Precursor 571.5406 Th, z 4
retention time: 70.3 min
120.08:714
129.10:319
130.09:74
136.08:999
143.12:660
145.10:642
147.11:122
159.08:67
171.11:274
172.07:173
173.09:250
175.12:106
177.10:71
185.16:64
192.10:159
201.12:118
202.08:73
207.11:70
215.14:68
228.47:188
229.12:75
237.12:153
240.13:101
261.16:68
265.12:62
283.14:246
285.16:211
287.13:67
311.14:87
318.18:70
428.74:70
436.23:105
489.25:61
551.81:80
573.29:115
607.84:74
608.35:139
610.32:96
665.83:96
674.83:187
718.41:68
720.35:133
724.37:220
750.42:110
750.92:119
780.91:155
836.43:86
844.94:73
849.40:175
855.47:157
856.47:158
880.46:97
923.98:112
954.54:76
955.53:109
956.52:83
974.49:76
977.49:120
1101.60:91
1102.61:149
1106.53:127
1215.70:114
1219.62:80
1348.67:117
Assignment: TAYTSAQLVELEKEFHFNR
Confidence in the match: 0.99
Could also be: n/a
Elemental formula: C103H155N27O32 | Explained intensity: 53% | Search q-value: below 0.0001 | Measured neutral mass: 2282.133 Da | Residues the ladder does not order: T1-A2, F17-N18
Ions assigned: 120.08 F immonium, 136.08 Y immonium, 145.10 a2, 159.08 int(SA), 173.09 b2, 175.12 y1, 201.12 int(VE-CO), 229.12 int(VE), 237.12 int(YT-CO), 265.12 int(YT), 287.13 int(SAQ), 436.23 y3, 489.25 y7++, 573.29 y4, 610.32 y9++, 665.83 y10-H2O++, 674.83 y10++, 720.35 y5, 724.37 y11++, 780.91 y12++, 844.94 y13++, 849.40 y6, 880.46 y14++, 923.98 y15++, 974.49 y16++, 977.49 y7, 1106.53 y8, 1219.62 y9, 1348.67 y10
Another precursor seems to contribute: AVFYNSVNGIIFVHDLTNKK, 4+, precursor 570.56. Ions: 147.11 y1, 171.11 b2, 318.18 b3, 718.41 y6, 855.47 y7, 1101.60 y9

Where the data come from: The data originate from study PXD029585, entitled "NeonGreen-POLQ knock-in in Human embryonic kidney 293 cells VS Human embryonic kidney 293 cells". The sample was obtained from Homo sapiens. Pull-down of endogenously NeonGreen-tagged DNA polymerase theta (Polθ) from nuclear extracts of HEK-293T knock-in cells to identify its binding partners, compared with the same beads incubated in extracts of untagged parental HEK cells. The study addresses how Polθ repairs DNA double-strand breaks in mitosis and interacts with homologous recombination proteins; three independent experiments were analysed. Sample conditions: strain: HEK-293T; material: nuclear extract; extract: mNeonGreen-Trap immunoprecipitation. Digestion protease: trypsin. Spectra were acquired by HCD fragmentation; the instrument was Orbitrap Exploris 480.